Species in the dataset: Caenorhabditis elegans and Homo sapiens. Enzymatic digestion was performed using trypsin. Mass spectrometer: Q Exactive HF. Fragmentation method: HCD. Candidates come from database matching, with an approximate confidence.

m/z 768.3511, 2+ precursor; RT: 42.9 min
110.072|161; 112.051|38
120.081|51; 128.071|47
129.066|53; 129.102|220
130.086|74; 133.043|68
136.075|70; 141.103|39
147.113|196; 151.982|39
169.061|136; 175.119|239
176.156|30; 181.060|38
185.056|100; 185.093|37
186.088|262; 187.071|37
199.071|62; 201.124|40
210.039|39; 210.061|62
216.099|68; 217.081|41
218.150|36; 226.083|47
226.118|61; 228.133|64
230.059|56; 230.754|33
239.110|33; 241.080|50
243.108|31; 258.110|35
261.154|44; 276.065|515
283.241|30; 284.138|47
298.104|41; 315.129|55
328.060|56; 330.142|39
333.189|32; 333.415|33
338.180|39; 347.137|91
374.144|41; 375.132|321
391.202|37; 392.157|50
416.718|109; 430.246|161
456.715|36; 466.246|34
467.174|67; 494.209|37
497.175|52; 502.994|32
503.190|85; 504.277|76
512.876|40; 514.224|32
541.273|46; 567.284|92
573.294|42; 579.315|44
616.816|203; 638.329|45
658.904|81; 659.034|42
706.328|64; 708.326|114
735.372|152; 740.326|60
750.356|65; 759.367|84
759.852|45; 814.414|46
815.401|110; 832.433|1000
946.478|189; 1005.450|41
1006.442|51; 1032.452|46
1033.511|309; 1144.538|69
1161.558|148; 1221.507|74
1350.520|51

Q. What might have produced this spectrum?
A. C(cam)DVQSNPPATQYR 99%

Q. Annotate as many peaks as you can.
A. 175.119 (y1), 338.180 (y2), 466.246 (y3), 567.284 (y4), 638.329 (y5), 735.372 (y6), 832.433 (y7), 416.718 (y7^2+), 946.478 (y8), 1033.511 (y9), 1161.558 (y10), 276.065 (b2), 375.132 (b3), 503.190 (b4), 814.414 (y7-18), 815.401 (y7-17), 1144.538 (y10-17), 133.043 (a1), 347.137 (a3), 216.099 (QS internal), 228.133 (VQ internal), 330.142 (QSN internal), 136.075 (immonium Y)

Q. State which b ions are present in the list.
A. b2, b3 and b4.

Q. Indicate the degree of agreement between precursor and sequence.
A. The error is +2.7 ppm, given a calculated m/z of 768.3490.